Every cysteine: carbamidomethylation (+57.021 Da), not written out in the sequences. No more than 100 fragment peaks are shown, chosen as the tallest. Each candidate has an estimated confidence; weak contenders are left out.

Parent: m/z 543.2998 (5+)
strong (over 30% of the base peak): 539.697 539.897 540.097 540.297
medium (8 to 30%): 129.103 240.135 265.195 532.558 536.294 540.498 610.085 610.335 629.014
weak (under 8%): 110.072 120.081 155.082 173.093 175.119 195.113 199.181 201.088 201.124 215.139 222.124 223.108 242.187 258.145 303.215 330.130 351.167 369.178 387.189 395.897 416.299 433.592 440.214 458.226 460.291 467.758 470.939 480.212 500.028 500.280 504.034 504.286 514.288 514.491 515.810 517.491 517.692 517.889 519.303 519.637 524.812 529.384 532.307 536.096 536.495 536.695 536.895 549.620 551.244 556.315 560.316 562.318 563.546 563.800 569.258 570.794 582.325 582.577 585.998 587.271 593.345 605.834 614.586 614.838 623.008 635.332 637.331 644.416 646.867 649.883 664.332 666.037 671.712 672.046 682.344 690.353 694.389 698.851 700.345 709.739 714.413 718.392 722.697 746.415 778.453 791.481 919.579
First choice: EKEAELKEAEKELHEKFDLLKR
Probability: 99%
Other possibilities: nothing close
Modifications: none | Calculated mass: 2711.4494 Da | Error: +4.9 ppm | Cleavages seen: 21 of 21 | Taxon: Homo sapiens | Observed mass: 2711.463 Da | Order not fixed by the main ion series: none
Ions assigned: y1 = 175.119, y2 = 303.215, y3 = 416.299, y4 = 529.384, y4^2+ = 265.195, y5 = 644.416, y6 = 791.481, y7 = 919.579, y7^2+ = 460.291, y8^2+ = 524.812, y9^2+ = 593.345, y9^3+ = 395.897, y10^2+ = 649.883, y10^3+ = 433.592, y11^2+ = 714.413, y12^2+ = 778.453, y12^3+ = 519.303, y13^3+ = 562.318, y14^3+ = 585.998, y15^3+ = 629.014, y16^3+ = 671.712, y21^5+ = 517.491, b2 = 258.145, b3 = 387.189, b4 = 458.226, b5 = 587.271, b6 = 700.345, b17^3+ = 690.353, y8-18^2+ = 515.810, b2-18 = 240.135, b3-18 = 369.178, b4-18 = 440.214, b5-18 = 569.258, b6-18 = 682.344, b12-18^2+ = 698.851, prec-18^5+ = 539.697, prec-17^5+ = 539.897, int. EA-28 = 173.093, int. EA = 201.088, int. LK = 242.187, int. EAE = 330.130, int. KFDL = 504.286, immonium H = 110.072, immonium F = 120.081, y12^3+ iso1 = 519.637, prec-17^5+ iso1 = 540.097, prec-17^5+ iso2 = 540.297, prec-17^5+ iso3 = 540.498, y16^3+ iso1 = 672.046

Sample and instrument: Sample from Homo sapiens. The enzyme used for digestion was trypsin. Fragment ions were generated by HCD.